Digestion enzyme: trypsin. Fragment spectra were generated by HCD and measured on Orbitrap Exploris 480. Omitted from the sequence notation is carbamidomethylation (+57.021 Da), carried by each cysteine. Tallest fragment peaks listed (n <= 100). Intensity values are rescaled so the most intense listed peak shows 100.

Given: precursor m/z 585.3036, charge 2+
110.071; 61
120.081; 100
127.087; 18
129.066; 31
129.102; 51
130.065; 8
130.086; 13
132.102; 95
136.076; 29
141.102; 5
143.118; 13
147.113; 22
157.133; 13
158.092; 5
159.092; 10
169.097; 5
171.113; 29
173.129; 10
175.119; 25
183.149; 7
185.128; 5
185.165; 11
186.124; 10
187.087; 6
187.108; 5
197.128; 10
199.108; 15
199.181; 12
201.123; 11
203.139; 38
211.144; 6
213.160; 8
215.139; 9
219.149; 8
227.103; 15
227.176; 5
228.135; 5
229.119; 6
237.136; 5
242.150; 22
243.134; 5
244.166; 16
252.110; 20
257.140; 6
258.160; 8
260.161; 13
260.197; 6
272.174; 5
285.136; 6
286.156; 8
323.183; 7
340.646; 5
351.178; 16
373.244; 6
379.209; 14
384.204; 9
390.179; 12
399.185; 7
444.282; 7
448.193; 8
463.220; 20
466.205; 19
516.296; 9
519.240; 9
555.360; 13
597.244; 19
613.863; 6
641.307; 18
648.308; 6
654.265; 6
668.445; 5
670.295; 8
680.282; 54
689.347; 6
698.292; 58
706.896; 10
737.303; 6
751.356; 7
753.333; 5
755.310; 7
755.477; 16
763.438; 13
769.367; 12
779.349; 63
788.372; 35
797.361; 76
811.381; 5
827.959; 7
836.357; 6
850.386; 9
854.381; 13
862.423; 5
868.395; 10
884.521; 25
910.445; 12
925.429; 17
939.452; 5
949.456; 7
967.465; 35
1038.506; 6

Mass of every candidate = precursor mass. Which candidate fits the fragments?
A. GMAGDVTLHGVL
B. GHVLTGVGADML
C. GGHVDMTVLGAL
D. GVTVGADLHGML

GGHVDMTVLGAL, option C. Matching the b and y ions to the spectrum gives 3 for A, 2 for B, 14 for C and 2 for D.

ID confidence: 0.99
Assignments:
  110.071 Imm-H
  132.102 y1
  185.128 y2-H2O
  203.139 y2
  242.150 y3-H2O
  252.110 b3
  260.161 y3
  323.183 a4
  340.646 b7-H2O++
  351.178 b4
  373.244 y4
  390.179 b8-H2O++
  399.185 b8++
  448.193 b5-H2O
  466.205 b5
  597.244 b6
  670.295 a7
  680.282 b7-H2O
  698.292 b7
  769.367 a8
  779.349 b8-H2O
  797.361 b8
  910.445 b9
  949.456 b10-H2O
  967.465 b10
  1038.506 b11